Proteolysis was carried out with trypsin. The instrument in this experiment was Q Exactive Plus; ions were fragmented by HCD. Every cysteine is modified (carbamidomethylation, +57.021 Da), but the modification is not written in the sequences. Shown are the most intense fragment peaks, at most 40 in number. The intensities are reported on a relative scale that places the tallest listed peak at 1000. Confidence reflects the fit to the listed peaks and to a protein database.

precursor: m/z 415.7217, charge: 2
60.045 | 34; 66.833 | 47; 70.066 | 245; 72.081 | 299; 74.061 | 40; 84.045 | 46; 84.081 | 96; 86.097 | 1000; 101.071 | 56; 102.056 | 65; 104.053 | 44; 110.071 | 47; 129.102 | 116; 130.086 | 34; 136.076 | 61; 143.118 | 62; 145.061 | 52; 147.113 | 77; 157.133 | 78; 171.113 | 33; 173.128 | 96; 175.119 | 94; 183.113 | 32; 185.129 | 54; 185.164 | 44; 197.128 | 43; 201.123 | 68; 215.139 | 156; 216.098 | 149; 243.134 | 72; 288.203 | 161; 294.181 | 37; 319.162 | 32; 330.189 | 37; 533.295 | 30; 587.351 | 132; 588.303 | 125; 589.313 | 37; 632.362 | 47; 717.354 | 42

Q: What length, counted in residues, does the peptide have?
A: A total of 7 residues.

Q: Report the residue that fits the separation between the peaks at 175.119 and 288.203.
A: gap=113.084; residue=leucine or isoleucine (L/I); residue mass=113.084

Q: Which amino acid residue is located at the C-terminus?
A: Arginine (R).

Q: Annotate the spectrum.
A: y1 175.119, y2 288.203, y6 717.354, b2 243.134, a2 215.139, imm. E-H2O 84.045, imm. L/I 86.097, imm. E 102.056

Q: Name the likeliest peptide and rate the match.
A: {"LENADLR": "95%"}